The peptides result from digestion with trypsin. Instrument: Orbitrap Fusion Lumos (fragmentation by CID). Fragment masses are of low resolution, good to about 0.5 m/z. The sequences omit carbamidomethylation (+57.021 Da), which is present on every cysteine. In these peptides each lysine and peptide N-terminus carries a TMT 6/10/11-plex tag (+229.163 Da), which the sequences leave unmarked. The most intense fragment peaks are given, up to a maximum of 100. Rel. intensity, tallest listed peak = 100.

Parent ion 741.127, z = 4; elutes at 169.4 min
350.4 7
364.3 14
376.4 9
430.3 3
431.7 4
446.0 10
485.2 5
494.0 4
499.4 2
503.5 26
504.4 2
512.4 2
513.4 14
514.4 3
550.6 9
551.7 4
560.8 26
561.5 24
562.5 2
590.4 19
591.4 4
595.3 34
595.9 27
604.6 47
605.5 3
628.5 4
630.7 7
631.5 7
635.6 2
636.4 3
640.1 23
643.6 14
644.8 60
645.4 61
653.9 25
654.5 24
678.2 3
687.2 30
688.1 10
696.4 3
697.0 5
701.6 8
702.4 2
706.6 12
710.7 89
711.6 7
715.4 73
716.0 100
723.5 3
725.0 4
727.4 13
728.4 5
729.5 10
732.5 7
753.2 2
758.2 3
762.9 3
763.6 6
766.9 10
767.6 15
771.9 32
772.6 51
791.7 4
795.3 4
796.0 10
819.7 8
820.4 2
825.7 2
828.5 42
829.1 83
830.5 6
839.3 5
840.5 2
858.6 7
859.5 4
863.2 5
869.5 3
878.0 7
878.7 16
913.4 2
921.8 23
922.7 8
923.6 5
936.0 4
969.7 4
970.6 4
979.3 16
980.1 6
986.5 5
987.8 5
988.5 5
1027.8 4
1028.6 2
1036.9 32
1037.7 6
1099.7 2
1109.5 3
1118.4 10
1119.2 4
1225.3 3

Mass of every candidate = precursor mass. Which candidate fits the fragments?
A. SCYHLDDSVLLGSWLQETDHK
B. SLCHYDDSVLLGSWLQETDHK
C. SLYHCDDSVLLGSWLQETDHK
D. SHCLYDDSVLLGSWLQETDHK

B (SLCHYDDSVLLGSWLQETDHK). Matched ions (b and y): 32 for A, 36 for B, 31 for C and 33 for D.

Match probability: 0.99
Peak annotations: 710.7 [b10^2+], 715.4 [y10^2+], 604.6 [b8^2+], 828.5 [y12^2+], 771.9 [y11^2+], 1036.9 [y16^2+], 687.2 [y9^2+], 503.5 [b6^2+], 560.8 [b7^2+], 653.9 [b9^2+], 921.8 [y14^2+], 590.4 [b3], 979.3 [y15^2+], 513.4 [y2], 364.3 [b4^2+], 643.6 [y8^2+], 727.4 [b4], 766.9 [b11^2+], 729.5 [y4], 1118.4 [y17^2+], 446.0 [b5^2+], 376.4 [y1], 550.6 [y7^2+], 858.6 [y5], 878.0 [y13^2+], 986.5 [y6], 728.4 [b4 isotope], 859.5 [y5 isotope], 628.5 [y3], 591.4 [b3 isotope], 514.4 [y2 isotope], 430.3 [b2], 1099.7 [y7]